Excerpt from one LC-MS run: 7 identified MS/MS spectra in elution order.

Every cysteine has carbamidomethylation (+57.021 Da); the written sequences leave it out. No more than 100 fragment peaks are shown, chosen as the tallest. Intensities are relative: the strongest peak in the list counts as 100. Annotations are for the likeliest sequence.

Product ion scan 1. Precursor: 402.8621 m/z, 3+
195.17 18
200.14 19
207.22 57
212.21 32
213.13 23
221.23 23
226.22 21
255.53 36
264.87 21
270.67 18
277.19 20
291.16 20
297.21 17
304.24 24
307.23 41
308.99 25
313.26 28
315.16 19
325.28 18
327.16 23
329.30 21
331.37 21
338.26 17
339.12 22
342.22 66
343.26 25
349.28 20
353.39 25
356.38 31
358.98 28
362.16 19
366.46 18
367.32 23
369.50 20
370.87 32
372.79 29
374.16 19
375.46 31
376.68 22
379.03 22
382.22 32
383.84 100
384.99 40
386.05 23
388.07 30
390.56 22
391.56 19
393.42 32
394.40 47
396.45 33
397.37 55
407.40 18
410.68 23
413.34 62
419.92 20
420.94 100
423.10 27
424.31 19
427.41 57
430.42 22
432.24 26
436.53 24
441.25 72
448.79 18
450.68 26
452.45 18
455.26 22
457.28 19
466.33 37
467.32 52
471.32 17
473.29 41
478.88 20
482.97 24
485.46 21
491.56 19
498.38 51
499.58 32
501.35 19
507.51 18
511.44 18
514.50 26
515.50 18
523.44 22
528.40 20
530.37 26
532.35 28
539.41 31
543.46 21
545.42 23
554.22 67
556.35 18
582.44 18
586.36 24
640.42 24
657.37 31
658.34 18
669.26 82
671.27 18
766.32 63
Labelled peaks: {"y2": 307.23, "y3": 467.32, "y4": 554.22, "y5": 669.26, "y6": 766.32, "y6++": 383.84, "b3": 342.22, "b4": 441.25, "b7++": 370.87}
Best hit: GRKVPDSCCK [confident, 99%]
Mass error: -0.0 ppm; Bonds covered: 6 of 9; Precursor neutral mass: 1205.564 Da

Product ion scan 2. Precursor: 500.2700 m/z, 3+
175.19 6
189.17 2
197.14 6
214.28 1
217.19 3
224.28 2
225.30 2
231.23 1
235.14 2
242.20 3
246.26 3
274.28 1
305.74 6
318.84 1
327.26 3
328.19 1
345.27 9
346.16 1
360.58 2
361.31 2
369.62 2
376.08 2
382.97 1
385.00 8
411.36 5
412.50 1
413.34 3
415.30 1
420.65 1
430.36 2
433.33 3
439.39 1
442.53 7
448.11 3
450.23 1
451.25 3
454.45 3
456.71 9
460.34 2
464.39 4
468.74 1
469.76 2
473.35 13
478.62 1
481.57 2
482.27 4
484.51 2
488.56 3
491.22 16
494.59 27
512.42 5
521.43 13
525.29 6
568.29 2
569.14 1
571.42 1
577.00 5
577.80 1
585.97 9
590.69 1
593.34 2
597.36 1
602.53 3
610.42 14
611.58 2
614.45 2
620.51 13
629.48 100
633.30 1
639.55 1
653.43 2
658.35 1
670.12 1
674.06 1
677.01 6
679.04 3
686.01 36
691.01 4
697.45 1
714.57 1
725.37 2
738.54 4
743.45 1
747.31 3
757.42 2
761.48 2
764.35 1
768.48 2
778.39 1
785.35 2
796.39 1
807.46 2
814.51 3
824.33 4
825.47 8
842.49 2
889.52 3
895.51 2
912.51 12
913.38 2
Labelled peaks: {"y1": 175.19, "y2": 246.26, "y3": 345.27, "y4": 473.35, "y5": 610.42, "y6": 738.54, "y7": 825.47, "y7++": 413.34, "y8": 912.51, "y8++": 456.71, "y9++": 521.43, "y10++": 585.97, "y11++": 629.48, "y12++": 686.01, "b2": 242.20, "b7": 761.48, "b8": 889.52, "y3-H2O": 327.26, "y11-H2O++": 620.51, "prec-H2O+++": 494.59, "y5 M+1": 611.58, "y8 M+1": 913.38}
Best hit: KISEESSQHKVAR [confident, 99%]
Mass error: -1.2 ppm; Bonds covered: 12 of 12; Precursor neutral mass: 1497.788 Da

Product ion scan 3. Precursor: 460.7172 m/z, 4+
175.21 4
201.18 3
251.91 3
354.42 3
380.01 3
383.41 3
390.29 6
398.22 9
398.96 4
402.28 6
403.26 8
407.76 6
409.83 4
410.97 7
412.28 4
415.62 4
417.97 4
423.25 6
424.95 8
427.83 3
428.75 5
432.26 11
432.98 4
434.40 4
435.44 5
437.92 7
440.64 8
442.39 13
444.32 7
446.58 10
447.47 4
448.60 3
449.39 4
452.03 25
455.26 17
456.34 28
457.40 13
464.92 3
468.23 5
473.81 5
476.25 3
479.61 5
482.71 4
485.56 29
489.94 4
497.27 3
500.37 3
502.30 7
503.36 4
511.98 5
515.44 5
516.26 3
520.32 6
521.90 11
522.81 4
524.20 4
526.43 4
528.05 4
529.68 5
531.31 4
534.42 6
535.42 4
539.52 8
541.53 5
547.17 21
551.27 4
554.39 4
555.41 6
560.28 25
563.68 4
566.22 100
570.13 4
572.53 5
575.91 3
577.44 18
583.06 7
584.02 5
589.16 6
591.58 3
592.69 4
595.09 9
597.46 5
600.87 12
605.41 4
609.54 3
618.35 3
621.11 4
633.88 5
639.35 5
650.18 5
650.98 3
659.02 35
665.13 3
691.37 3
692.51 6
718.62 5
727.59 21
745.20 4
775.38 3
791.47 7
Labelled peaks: {"y1": 175.21, "y3": 403.26, "y4": 502.30, "y5": 639.35, "y6++": 398.22, "y9++": 577.44, "y10++": 659.02, "y11++": 727.59, "y11+++": 485.56, "y13+++": 547.17, "y14+++": 566.22, "y15+++": 595.09, "b6": 524.20}
Best hit: GSGGQHYNEDRHVVER [confident, 99%]
Mass error: -0.6 ppm; Bonds covered: 11 of 15; Precursor neutral mass: 1838.840 Da

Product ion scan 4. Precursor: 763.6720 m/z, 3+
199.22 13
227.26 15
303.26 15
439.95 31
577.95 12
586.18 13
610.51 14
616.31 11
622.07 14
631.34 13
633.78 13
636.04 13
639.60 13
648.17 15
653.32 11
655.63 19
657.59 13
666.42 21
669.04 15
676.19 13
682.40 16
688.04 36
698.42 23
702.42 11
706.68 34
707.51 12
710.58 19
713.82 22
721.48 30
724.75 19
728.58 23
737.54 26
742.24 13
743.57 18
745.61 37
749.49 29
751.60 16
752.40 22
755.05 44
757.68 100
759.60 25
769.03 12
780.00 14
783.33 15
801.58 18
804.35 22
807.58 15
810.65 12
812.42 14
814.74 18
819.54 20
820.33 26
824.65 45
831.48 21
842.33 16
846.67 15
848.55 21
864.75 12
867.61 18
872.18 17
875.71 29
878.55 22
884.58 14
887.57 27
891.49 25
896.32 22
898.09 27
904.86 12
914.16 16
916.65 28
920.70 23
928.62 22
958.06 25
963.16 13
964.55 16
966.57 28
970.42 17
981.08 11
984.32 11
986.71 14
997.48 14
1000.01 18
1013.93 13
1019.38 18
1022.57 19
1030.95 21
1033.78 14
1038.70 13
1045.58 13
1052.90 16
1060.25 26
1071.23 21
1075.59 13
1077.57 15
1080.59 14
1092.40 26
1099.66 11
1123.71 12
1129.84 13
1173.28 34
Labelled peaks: {"y7": 878.55, "y7++": 439.95, "y11++": 633.78, "y12++": 698.42, "y14++": 824.65, "y17++": 966.57, "y18++": 1030.95, "y18+++": 688.04, "y19++": 1080.59, "b13++": 706.68, "prec-H2O+++": 757.68}
Best hit: EVEGVQHDESGEDTPDYRAR [probable, 90%]
Mass error: +0.0 ppm; Bonds covered: 7 of 19; Precursor neutral mass: 2287.994 Da

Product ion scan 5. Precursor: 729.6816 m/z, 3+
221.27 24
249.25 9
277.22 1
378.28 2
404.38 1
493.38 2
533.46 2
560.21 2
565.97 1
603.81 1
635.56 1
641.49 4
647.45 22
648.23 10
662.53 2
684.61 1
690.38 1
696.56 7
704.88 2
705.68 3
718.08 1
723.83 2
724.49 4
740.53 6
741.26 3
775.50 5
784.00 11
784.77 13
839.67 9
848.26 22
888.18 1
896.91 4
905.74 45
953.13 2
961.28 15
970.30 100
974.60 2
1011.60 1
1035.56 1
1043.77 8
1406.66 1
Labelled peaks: {"y5": 662.53, "y6": 775.50, "y8": 974.60, "y11++": 704.88, "y12++": 740.53, "y13++": 784.00, "y14++": 848.26, "y15++": 905.74, "y16++": 970.30, "y17++": 1043.77, "b2": 249.25, "b3": 378.28, "y16-H2O++": 961.28, "a2": 221.27, "y10++ or y16+++": 647.45, "prec-H2O+++": 723.83}
Best hit: TFEDQSADYRAKLEETQR [confident, 99%]
Mass error: -0.5 ppm; Bonds covered: 10 of 17; Precursor neutral mass: 2186.023 Da

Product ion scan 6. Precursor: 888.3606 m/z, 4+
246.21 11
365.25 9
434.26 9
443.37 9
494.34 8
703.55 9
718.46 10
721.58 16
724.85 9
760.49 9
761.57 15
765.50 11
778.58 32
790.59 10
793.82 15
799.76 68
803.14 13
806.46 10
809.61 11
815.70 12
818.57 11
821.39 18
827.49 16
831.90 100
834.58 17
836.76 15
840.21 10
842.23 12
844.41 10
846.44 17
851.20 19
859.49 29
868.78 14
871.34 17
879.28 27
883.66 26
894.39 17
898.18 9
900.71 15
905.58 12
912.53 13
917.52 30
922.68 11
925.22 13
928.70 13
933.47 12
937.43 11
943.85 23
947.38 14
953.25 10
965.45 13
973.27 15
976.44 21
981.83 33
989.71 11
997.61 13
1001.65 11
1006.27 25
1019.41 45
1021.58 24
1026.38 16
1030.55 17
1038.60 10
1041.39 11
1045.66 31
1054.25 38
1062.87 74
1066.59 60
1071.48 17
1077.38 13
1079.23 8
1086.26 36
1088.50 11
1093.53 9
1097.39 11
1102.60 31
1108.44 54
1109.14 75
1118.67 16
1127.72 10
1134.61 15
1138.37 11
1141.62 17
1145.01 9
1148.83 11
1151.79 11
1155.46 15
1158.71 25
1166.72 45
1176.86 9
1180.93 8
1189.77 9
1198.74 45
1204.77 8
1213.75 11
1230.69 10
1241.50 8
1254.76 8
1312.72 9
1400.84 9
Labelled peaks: {"y9": 1141.62, "y11++": 721.58, "y15++": 1006.27, "y16++": 1086.26, "y18++": 1198.74, "y18+++": 799.76, "b3": 434.26, "b8": 1026.38, "b9": 1155.46, "b7-H2O": 894.39, "b9-NH3": 1138.37, "a2": 246.21}
Best hit: CLCFSDENEPQCCM(ox)M(ox)DNWRPCQPLKSR [probable, 90%]
Mass error: +0.3 ppm; Bonds covered: 7 of 26; Precursor neutral mass: 3549.413 Da

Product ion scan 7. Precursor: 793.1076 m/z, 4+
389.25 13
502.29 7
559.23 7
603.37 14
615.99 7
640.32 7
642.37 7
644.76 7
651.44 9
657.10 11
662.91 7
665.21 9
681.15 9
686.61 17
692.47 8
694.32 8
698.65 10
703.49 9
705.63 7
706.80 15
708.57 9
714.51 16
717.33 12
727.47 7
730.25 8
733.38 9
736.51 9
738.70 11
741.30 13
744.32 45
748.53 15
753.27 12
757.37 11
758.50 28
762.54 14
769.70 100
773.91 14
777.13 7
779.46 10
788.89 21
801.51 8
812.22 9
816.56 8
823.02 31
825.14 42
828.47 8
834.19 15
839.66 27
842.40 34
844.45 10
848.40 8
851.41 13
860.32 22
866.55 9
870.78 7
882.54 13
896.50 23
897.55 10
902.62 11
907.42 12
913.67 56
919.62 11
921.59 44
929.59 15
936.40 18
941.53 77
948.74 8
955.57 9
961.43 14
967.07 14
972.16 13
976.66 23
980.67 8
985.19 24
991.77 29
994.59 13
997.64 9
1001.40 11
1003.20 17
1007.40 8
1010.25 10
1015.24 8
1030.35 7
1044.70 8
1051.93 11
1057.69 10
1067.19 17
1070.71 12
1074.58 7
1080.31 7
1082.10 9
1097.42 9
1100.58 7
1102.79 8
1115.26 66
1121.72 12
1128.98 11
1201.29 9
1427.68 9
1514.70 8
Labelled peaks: {"y6": 779.46, "y8": 994.59, "y10++": 642.37, "y12": 1427.68, "y12++": 714.51, "y13": 1514.70, "y14++": 839.66, "y16++": 985.19, "y18++": 1115.26, "b4": 502.29, "b5": 559.23, "b7": 842.40, "b8": 941.53, "b13++": 828.47, "prec-H2O++++": 788.89}
Best hit: TREDGPWVPYQYYSGSCENTYQKANR [confident, 99%]
Mass error: +0.5 ppm; Bonds covered: 11 of 25; Precursor neutral mass: 3168.401 Da

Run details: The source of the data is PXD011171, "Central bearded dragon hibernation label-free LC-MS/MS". The sample analysed here came from Pogona vitticeps. The enzyme used for digestion was trypsin. The instrument used was Orbitrap Fusion Lumos. Fragment tolerance: 0.5 m/z.